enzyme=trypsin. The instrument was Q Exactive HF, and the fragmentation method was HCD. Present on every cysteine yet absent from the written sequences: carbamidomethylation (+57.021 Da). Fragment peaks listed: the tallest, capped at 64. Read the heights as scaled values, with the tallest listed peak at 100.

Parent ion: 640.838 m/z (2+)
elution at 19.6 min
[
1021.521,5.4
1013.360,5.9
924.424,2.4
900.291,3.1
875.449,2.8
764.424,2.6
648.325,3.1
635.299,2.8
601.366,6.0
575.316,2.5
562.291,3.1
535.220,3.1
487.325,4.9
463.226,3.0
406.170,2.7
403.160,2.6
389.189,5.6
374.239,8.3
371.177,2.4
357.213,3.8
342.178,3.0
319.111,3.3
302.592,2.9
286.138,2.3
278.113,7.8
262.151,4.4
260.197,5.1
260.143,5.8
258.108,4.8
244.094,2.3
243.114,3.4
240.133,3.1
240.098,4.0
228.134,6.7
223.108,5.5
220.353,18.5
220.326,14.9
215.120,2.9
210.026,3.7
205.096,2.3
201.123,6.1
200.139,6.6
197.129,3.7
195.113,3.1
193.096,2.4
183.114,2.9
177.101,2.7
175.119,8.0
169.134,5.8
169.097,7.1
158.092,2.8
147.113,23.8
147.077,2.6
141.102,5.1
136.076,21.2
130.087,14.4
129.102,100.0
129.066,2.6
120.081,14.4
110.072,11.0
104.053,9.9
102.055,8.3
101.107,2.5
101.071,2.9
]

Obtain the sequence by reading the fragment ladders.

The uncharged mass of the precursor at m/z 640.838 (2+) is 1279.661 Da.

y fragments, read from the C-terminus, starting with one water and one proton (19.018):
y1 147.113: +128.095 = K
y2 260.197: +113.084 = L/I
y3 374.239: +114.042 = N
y4 487.325: +113.086 = L/I
y5 601.366: +114.041 = N
y6 764.424: +163.058 = Y
y8 1021.521: +257.097 = possibly A + W, or C(+57.02) + P, or E + Q (order not shown)
MH+ - last y ion: 259.15 = possibly K + M (order not shown)

Starting from a proton (1.007), the b series reads from the N-terminus:
b2 260.143: +259.136 = possibly K + M (order not shown)
b3 389.189: +129.046 = E

Joining the ladders at b 389.189 and y 764.424: 128.06 = Q

Partial sequence: (259.136 Da)EQYNLNLK. Read L as L or I.

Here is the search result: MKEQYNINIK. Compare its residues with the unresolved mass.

259.136: MK, 259.135 by calculation
Its calculated mass is 1279.659 Da, and the precursor gives 1279.661.

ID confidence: firm, 99%
Peaks accounted for: 147.113 [y1]; 260.197 [y2]; 374.239 [y3]; 487.325 [y4]; 601.366 [y5]; 764.424 [y6]; 1021.521 [y8]; 575.316 [y9^2+]; 260.143 [b2]; 389.189 [b3]; 129.102 [y1-H2O]; 130.087 [y1-NH3]; 357.213 [y3-NH3]; 243.114 [b2-NH3]; 371.177 [b3-H2O]; 342.178 [int. NIN]; 406.170 [int. QYN]; 101.071 [immonium Q]; 101.107 [immonium K]; 102.055 [immonium E]; 104.053 [immonium M]; 136.076 [immonium Y]